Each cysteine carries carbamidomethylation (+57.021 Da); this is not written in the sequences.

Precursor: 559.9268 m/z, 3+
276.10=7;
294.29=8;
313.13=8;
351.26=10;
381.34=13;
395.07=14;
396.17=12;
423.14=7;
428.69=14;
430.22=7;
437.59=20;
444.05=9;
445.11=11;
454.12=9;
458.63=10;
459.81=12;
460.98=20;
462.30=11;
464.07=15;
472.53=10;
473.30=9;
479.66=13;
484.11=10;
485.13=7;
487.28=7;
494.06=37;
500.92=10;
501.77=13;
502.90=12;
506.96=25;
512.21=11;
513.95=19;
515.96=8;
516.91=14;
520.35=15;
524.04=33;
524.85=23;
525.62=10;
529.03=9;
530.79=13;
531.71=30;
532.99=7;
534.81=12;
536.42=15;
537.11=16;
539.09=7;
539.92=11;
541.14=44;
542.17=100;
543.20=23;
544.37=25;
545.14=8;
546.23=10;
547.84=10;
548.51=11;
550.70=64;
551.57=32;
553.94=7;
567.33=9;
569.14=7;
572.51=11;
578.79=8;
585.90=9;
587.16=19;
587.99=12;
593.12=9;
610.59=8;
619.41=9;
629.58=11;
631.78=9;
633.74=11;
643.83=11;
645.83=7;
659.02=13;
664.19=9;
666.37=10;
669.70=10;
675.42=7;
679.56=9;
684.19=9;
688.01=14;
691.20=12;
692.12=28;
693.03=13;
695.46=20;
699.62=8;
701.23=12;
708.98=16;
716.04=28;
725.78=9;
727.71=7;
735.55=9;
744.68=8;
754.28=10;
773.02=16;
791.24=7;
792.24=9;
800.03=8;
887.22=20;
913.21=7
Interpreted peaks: 587.16 y4, 701.23 y5, 887.22 y6, 494.06 y7^2+, 578.79 y9^2+, 593.12 b6, 692.12 b7, 791.24 b8, 546.23 b10^2+, 569.14 y4-H2O, 553.94 precursor-H2O^3+, 693.03 b7 M+1
Proposed sequence: DGFSDAVVWNPWER
Probability: 90%
Lower-ranked matches: none in contention
Mods: none
Formula: C77H104N20O23
Matched intensity: 12%
Backbone bonds with an ion: 6 of 13
Protein match: glucose-6-phosphate 1-epimerase (KP509_29G016800, A0A8T2R6N2)
Protein positions: 256-269
Protein's organism: Ceratopteris richardii
Measured neutral mass: 1676.759 Da

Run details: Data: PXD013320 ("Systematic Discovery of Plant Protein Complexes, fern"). Species: Ceratopteris richardii. The protease used was trypsin. The mass spectrometer was Orbitrap Fusion. Fragment m/z values are accurate only to about 0.5.